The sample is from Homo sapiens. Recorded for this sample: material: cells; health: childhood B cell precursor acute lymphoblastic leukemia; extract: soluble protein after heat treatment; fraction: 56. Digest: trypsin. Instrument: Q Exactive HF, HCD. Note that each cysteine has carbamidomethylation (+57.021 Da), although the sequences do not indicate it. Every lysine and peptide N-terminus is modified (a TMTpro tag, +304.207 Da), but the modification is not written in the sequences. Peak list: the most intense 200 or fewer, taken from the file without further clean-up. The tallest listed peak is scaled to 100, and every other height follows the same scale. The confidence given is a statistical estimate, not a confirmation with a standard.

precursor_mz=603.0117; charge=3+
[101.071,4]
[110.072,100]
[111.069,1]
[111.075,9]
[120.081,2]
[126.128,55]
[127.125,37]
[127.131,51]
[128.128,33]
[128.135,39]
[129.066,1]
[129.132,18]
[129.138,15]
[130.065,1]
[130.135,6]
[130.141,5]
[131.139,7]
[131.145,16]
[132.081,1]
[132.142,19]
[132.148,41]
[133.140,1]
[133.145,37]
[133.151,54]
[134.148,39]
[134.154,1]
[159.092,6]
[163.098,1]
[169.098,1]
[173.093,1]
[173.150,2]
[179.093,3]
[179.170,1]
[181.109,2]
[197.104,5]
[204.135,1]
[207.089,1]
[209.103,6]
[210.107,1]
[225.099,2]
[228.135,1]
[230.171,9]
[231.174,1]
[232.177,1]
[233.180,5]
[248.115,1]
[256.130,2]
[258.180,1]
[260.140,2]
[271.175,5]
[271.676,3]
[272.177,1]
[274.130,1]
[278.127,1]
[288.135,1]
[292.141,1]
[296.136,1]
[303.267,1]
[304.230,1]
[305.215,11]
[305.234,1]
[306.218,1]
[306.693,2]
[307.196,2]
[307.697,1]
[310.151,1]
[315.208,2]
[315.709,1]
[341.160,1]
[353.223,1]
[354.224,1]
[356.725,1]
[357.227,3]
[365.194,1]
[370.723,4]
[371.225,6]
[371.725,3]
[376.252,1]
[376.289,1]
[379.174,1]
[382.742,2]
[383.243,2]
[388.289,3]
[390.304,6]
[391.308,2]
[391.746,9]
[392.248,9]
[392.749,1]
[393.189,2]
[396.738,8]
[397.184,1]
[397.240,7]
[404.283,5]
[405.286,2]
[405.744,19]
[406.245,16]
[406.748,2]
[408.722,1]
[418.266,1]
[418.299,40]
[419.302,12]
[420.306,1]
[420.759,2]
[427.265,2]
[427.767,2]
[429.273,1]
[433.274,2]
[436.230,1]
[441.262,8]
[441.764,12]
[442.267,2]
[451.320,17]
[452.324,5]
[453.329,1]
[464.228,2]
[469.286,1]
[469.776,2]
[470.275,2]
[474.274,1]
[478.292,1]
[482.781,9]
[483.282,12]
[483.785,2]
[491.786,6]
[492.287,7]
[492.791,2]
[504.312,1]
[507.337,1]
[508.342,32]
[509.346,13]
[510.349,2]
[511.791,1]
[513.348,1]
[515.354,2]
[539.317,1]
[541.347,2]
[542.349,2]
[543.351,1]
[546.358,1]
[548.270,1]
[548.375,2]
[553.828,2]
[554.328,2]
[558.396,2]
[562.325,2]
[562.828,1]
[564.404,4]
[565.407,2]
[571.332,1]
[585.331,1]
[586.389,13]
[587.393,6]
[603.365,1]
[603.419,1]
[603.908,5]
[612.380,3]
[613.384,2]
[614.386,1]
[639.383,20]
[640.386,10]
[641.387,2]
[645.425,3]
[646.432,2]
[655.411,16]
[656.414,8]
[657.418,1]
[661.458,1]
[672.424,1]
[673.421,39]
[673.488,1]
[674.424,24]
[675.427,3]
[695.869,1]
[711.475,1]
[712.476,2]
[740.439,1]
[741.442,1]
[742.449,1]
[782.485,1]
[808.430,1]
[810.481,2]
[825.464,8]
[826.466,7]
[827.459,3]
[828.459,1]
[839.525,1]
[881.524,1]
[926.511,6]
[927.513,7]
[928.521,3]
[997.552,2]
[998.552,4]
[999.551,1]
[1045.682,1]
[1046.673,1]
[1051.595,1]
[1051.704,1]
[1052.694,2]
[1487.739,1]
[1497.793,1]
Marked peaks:
451.320 y1 +K
508.342 y2 +G
639.383 y3 +M
825.464 y4 +W
926.511 y5 +T
997.552 y6 +A
418.299 b1 +L
515.354 b2 +P
586.389 b3 +A
673.421 b4 +S
810.481 b5 +H
405.744 b5++
881.524 b6 +A
441.262 b6++
491.786 b7++ +T
808.430 y4-NH3
655.411 b4-H2O
396.738 b5-H2O++
482.781 b7-H2O++
390.304 a1
558.396 a3
645.425 a4
782.485 a5
169.098 internal-PA
173.093 internal-AT
181.109 internal-HA-CO
197.104 internal-SH-CO
207.089 internal-SH-H2O
209.103 internal-HA
225.099 internal-SH
256.130 internal-PAS
260.140 internal-TW-CO
278.127 internal-ASH-H2O
288.135 internal-TW
292.141 internal-HAT-H2O
296.136 internal-ASH
310.151 internal-HAT
393.189 internal-PASH
397.184 internal-SHAT
464.228 internal-PASHA
110.072 immonium H
159.092 immonium W
305.215 cleaved tag
126.128 reporter ion
127.125 reporter ion
127.131 reporter ion
128.128 reporter ion
128.135 reporter ion
129.132 reporter ion
129.138 reporter ion
130.135 reporter ion
130.141 reporter ion
131.139 reporter ion
131.145 reporter ion
132.142 reporter ion
132.148 reporter ion
133.140 reporter ion
133.145 reporter ion
133.151 reporter ion
134.148 reporter ion
134.154 reporter ion
111.075 immonium H iso1
210.107 internal-HA iso1
306.218 cleaved tag iso1
391.308 a1 iso1
397.240 b5-H2O++ iso1
406.245 b5++ iso1
406.748 b5++ iso2
419.302 b1 iso1
420.306 b1 iso2
452.324 y1 iso1
453.329 y1 iso2
509.346 y2 iso1
510.349 y2 iso2
587.393 b3 iso1
640.386 y3 iso1
641.387 y3 iso2
646.432 a4 iso1
656.414 b4-H2O iso1
657.418 b4-H2O iso2
674.424 b4 iso1
675.427 b4 iso2
826.466 y4 iso1
Proposed peptide: LPASHATWMGK 99%
PTMs: only the fixed ones
Chemical formula: C70[13C]14H133N17[15N]4O20S
Monoisotopic mass: 1806.0108 Da
Error: +1.4 ppm
Intensity explained: 80%
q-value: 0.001
Protein match: Xaa-Pro dipeptidase (PEPD, P12955)